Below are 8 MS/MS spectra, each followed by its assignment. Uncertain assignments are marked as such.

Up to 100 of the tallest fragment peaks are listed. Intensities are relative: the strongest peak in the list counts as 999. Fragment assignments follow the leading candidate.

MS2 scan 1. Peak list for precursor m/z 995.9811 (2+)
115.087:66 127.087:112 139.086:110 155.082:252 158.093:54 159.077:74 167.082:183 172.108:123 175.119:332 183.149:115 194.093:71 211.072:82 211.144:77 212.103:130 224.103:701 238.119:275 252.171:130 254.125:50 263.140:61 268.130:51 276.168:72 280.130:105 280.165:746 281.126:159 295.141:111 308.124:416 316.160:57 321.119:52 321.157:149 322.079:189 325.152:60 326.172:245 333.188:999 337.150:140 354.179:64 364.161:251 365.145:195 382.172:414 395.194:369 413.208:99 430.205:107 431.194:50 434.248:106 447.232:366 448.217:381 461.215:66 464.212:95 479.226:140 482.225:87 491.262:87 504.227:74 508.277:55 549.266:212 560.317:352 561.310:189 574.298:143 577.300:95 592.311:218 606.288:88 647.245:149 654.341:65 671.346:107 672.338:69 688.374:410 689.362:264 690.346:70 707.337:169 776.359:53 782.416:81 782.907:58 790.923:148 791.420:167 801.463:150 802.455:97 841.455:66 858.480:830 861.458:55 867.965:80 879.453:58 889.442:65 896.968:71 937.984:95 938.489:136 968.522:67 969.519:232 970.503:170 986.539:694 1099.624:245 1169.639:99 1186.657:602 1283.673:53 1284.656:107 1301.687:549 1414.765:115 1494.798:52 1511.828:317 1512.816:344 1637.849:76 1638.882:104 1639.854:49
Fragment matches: 175.119 = y1 +R, 276.168 = y2 +T, 333.188 = y3 +G, 447.232 = y4 +N, 560.317 = y5 +L, 688.374 = y6 +Q, 801.463 = y7 +L, 858.480 = y8 +G, 986.539 = y9 +Q, 1099.624 = y10 +I, 1186.657 = y11 +S, 1301.687 = y12 +D, 1414.765 = y13 +L, 1511.828 = y14 +P, 159.077 = b2 +TG, 158.093 = y1-NH3, 316.160 = y3-NH3, 430.205 = y4-NH3, 671.346 = y6-NH3, 841.455 = y8-NH3, 968.522 = y9-H2O, 969.519 = y9-NH3, 1169.639 = y11-NH3, 1283.673 = y12-H2O, 1284.656 = y12-NH3, 1494.798 = y14-NH3, 790.923 = y15-H3PO4++, 1637.849 = y16-H3PO4, 867.965 = y17-H3PO4++, 238.119 = b3-H2O, 295.141 = b4-H2O, 382.172 = b5-H3PO4, 479.226 = b6-H3PO4, 592.311 = b7-H3PO4, 707.337 = b8-H3PO4, 127.087 = GP-CO internal, 155.082 = GP internal, 183.149 = PL-CO internal, 211.144 = PL internal, 212.103 = GPG internal, 322.079 = PGS(+79.97) internal, 326.172 = PLD internal, 647.245 = PGS(+79.97)PLD internal, 791.420 = y15-H3PO4++ M+1
Interpretation: TGPGS(+79.97)PLDSIQGLQLNGTR (0.99)
Precursor mass error: -2.2 ppm; Explained intensity: 56%; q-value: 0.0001; Source protein: Glycogen [starch] synthase (gsy-1, O93869)

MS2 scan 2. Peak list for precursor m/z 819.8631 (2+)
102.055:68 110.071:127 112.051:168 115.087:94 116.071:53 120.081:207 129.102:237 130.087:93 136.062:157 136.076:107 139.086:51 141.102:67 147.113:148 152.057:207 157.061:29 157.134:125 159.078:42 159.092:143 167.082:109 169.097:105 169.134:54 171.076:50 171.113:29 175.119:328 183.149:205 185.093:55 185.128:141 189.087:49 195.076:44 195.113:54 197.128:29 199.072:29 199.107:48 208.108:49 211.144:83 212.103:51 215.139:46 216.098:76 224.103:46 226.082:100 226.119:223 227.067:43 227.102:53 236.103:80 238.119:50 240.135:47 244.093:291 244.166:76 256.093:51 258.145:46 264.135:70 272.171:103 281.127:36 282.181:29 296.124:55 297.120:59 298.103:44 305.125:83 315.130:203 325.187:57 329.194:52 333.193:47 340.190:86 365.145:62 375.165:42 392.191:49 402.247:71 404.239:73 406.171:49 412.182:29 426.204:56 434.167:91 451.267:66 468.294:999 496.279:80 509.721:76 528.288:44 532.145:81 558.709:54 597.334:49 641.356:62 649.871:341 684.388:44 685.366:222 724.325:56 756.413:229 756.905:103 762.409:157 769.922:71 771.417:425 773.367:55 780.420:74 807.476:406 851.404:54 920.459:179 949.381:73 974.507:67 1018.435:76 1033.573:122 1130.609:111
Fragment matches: 175.119 = y1 +R, 468.294 = y4 +PPV, 597.334 = y5 +E, 807.476 = y7 +PL, 404.239 = y7++, 1033.573 = y9 +PE, 185.128 = b2 +LA, 451.267 = y4-NH3, 157.134 = a2, 244.166 = a3, 102.055 = imm E
Interpretation: LASS(+79.97)S(+79.97)PEPLEPPVR (0.60); alternatively LAS(+79.97)SS(+79.97)PEPLEPPVR (0.20); alternatively LAS(+79.97)S(+79.97)SPEPLEPPVR (0.10)
Positional isomers that this scan does not fully resolve.
Source protein: PH domain-containing protein (NCU07876, Q7SB17)

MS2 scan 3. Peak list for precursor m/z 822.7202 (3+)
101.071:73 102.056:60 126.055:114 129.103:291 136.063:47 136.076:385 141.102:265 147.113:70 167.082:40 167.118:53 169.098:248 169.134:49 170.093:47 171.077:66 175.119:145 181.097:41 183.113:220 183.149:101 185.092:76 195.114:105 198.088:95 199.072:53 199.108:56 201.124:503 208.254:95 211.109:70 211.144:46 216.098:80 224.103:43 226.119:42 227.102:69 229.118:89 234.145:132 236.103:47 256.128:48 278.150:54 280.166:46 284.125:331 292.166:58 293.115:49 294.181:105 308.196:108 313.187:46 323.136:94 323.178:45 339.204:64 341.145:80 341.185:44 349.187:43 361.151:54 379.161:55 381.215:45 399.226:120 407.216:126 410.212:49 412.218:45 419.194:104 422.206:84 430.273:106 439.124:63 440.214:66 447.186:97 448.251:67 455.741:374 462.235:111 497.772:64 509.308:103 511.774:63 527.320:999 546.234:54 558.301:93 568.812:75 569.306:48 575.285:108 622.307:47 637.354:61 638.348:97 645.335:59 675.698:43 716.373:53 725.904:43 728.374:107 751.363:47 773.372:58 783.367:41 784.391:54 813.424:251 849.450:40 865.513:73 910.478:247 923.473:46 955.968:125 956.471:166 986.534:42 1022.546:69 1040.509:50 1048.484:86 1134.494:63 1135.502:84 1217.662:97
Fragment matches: 175.119 = y1 +R, 558.301 = y5, 645.335 = y6 +S, 716.373 = y7 +A, 813.424 = y8 +P, 407.216 = y8++, 910.478 = y9 +P, 455.741 = y9++, 1217.662 = y12 +PPL, 216.098 = b2 +QS, 379.161 = b3 +Y, 849.450 = y17-H3PO4++, 198.088 = b2-H2O, 199.072 = b2-NH3, 361.151 = b3-H2O, 101.071 = a1, 256.128 = ASP internal, 308.196 = PPL internal, 440.214 = PASPS internal, 102.056 = imm E, 136.076 = imm Y
Interpretation: QSYYEASPRS(+79.97)PPLPPASPSAQR (0.60); alternatively QSYYEAS(+79.97)PRSPPLPPASPSAQR (0.25); alternatively QSYY(+79.97)EASPRSPPLPPASPSAQR (0.05)
Positional isomers that this scan does not fully resolve.
Source protein: SH3 domain-containing protein (NCU07012, Q7S8D4)

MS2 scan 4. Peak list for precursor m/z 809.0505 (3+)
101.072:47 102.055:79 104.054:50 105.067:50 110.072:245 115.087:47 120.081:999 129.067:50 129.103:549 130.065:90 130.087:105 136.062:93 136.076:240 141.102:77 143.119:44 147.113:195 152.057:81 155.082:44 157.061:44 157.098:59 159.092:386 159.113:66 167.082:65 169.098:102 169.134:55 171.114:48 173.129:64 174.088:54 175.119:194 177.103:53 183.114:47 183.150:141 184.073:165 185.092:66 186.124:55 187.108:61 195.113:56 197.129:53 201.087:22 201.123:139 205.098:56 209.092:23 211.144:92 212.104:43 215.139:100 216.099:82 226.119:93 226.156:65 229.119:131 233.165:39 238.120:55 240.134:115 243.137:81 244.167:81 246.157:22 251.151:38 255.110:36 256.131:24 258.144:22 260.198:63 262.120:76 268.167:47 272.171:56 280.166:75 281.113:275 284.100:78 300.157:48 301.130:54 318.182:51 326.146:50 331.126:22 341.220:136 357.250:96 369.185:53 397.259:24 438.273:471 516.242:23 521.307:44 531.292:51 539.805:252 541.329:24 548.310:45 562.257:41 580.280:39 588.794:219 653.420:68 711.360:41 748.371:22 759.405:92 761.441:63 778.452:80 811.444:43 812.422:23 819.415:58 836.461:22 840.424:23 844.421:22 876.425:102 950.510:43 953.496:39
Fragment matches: 147.113 = y1 +K, 244.167 = y2 +P, 341.220 = y3 +P, 171.114 = y3++, 438.273 = y4 +P, 819.415 = y7 +SIT(+79.97), 876.425 = y8 +G, 243.137 = b2 +LE, 300.157 = b3 +G, 562.257 = b5 +FD, 129.103 = y1-H2O, 130.087 = y1-NH3, 226.156 = y2-H2O, 521.307 = y5-H3PO4, 778.452 = y8-H3PO4, 215.139 = a2, 240.134 = GSI-H2O internal, 258.144 = GSI internal, 102.055 = imm E, 120.081 = imm F, 159.092 = imm W
Interpretation: LEGFDIDSSSVWNVGSIT(+79.97)PPPK (0.65); alternatively LEGFDIDSSSVWNVGS(+79.97)ITPPPK (0.20)
Positional isomers that this scan does not fully resolve.
Source protein: Spindle pole body-associated protein cut12 domain-containing protein (NCU01186, Q1K850)

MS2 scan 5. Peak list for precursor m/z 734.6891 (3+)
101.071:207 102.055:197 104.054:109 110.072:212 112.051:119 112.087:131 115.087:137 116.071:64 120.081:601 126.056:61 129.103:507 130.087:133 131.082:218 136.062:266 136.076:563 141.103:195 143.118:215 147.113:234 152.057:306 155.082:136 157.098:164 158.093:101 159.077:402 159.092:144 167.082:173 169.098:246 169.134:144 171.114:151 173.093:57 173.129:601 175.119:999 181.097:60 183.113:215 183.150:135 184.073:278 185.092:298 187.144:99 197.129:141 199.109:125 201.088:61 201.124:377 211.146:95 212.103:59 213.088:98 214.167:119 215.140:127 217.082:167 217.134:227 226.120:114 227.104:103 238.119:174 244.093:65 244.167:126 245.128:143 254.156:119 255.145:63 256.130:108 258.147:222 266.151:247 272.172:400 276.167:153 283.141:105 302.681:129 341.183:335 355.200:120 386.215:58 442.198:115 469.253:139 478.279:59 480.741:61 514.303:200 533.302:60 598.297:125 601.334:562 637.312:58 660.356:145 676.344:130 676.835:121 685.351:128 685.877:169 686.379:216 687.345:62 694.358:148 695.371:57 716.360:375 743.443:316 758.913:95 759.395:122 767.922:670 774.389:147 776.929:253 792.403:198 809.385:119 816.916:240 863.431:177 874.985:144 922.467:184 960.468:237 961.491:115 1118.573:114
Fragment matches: 175.119 = y1 +R, 533.302 = y5, 743.443 = y7 +PL, 598.297 = y10++ +DRT(+79.97), 159.077 = b2 +SA, 258.147 = b3 +V, 158.093 = y1-NH3, 245.128 = y2-NH3, 776.929 = y15-H3PO4++, 816.916 = y15-H2O++, 341.183 = b4-H3PO4, 131.082 = a2, 112.087 = imm R-NH3
Interpretation: SAVT(+79.97)LPSALSDRT(+79.97)PLSAISR (0.35); alternatively SAVTLPS(+79.97)ALSDRT(+79.97)PLSAISR (0.25); alternatively SAVTLPSALS(+79.97)DRT(+79.97)PLSAISR (0.15); alternatively SAVT(+79.97)LPS(+79.97)ALSDRTPLSAISR (0.10)
Positional isomers that this scan does not fully resolve.
Source protein: Uncharacterized protein (NCU03035, Q7SDH3)

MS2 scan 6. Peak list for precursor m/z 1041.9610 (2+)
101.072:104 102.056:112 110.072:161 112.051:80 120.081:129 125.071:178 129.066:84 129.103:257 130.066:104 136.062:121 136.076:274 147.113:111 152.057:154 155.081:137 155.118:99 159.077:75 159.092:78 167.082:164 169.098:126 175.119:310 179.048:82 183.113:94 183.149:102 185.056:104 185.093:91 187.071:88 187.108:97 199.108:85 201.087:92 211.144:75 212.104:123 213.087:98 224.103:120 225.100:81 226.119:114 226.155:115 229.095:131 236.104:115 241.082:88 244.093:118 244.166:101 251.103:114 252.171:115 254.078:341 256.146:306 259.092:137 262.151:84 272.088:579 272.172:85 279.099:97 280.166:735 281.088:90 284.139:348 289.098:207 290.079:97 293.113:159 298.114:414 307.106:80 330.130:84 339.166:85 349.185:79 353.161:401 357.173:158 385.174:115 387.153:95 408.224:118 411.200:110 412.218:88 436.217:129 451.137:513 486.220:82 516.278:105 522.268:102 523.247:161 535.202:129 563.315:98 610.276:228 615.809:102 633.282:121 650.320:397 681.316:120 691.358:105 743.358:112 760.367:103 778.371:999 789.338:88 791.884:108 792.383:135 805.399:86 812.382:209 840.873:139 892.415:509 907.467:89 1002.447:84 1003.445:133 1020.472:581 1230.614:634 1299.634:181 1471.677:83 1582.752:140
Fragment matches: 175.119 = y1 +R, 262.151 = y2 +S, 349.185 = y3 +S, 436.217 = y4 +S, 523.247 = y5 +S, 610.276 = y6 +S, 681.316 = y7 +A, 778.371 = y8 +P, 892.415 = y9 +N, 1020.472 = y10 +Q, 1230.614 = y12 +PI, 615.809 = y12++, 840.873 = y15++ +PWS(+79.97), 760.367 = y8-H2O, 1003.445 = y10-NH3, 1299.634 = y13-H3PO4, 650.320 = y13-H3PO4++, 743.358 = y14-H3PO4++, 1582.752 = y15-H3PO4, 791.884 = y15-H3PO4++, 185.056 = b2-H2O, 272.088 = b3-H2O, 385.174 = b4-H2O, 411.200 = QNPA internal, 451.137 = PWS(+79.97) internal, 789.338 = PWS(+79.97)PIQ internal, 101.072 = imm Q, 159.092 = imm W, 792.383 = y15-H3PO4++ M+1
Interpretation: DSSIPWS(+79.97)PIQNPASSSSSR (0.99)
Precursor mass error: +0.9 ppm; Explained intensity: 41%; Source protein: Intracellular protein transporter (NCU06774, Q1K8Z5)

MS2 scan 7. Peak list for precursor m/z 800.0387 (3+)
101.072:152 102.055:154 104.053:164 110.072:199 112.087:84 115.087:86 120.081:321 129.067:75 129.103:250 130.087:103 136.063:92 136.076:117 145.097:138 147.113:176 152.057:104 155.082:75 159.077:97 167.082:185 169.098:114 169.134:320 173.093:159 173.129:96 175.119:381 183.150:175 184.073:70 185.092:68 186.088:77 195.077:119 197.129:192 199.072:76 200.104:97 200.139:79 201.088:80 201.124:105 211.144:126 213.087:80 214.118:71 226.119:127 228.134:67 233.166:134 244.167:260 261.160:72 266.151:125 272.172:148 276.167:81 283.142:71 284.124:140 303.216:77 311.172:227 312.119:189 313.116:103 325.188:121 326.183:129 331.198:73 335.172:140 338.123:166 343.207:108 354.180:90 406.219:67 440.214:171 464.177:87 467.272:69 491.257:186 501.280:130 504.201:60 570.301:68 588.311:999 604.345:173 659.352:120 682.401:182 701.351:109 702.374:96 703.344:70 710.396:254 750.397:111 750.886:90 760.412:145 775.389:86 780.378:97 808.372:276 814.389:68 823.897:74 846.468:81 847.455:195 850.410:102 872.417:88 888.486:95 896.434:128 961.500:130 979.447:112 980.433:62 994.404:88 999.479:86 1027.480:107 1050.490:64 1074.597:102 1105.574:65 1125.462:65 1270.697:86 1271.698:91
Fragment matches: 175.119 = y1 +R, 491.257 = y4 +QTS, 588.311 = y5 +P, 703.344 = y6 +D, 850.410 = y7 +F, 979.447 = y8 +E, 1050.490 = y9 +A, 808.372 = b7, 570.301 = y5-H2O, 467.272 = b4-H3PO4, 710.396 = b7-H3PO4, 780.378 = a7, 325.188 = PLN internal, 440.214 = PLND internal, 101.072 = imm Q, 102.055 = imm E, 112.087 = imm R-NH3, 120.081 = imm F
Interpretation: RLS(+79.97)QSGVPLNDTAEFDPQTSR (0.60); alternatively RLSQS(+79.97)GVPLNDTAEFDPQTSR (0.25)
Positional isomers that this scan does not fully resolve.
Source protein: Integral membrane protein (NCU09374, Q7SCN7)

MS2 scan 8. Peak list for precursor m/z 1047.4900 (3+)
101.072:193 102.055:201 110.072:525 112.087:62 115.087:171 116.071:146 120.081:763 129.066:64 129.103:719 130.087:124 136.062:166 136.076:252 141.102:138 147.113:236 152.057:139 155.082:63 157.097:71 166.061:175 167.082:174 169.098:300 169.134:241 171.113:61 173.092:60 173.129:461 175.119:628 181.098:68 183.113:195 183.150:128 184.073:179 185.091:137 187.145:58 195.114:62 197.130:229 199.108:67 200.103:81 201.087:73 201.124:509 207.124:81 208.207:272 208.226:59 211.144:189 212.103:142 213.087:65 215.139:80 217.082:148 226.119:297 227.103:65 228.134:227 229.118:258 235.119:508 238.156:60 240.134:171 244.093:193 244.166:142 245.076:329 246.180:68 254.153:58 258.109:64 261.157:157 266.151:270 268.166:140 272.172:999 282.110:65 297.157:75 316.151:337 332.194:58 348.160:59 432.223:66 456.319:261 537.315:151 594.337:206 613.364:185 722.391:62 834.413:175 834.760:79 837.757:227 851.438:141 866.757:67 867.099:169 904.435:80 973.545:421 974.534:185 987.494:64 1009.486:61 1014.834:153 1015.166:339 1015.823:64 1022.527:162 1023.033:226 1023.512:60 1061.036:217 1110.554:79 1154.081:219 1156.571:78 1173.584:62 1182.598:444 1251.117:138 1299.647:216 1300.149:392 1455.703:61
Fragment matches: 175.119 = y1 +R, 272.172 = y2 +P, 201.124 = b2 +SL, 316.151 = b3 +D, 537.315 = y5-H3PO4, 722.391 = y7-H3PO4, 851.438 = y8-H3PO4, 987.494 = y18-H3PO4++, 1061.036 = y19-H3PO4++, 1110.554 = y20-H3PO4++, 1154.081 = y21-H3PO4++, 1182.598 = y22-H3PO4++, 1251.117 = y23-H3PO4++, 1299.647 = y24-H3PO4++, 183.113 = b2-H2O, 173.129 = a2, 1014.834 = parent-H3PO4+++, 268.166 = APV internal, 102.055 = imm E, 110.072 = imm H, 112.087 = imm R-NH3, 120.081 = imm F, 136.076 = imm Y, 1015.166 = parent-H3PO4+++ M+1, 1300.149 = y24-H3PO4++ M+1
Interpretation: SLDEPHGSVFASTRPYFSNVENAPVS(+79.97)PR (0.99)
Precursor mass error: +2.6 ppm; Explained intensity: 40%; Source protein: HSF-type DNA-binding domain-containing protein (hsf-2, Q7RV23)

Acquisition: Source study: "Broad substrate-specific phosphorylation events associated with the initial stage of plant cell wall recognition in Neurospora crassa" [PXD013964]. The sample was taken from Neurospora crassa. Proteolytic enzyme: trypsin. The data come from Q Exactive.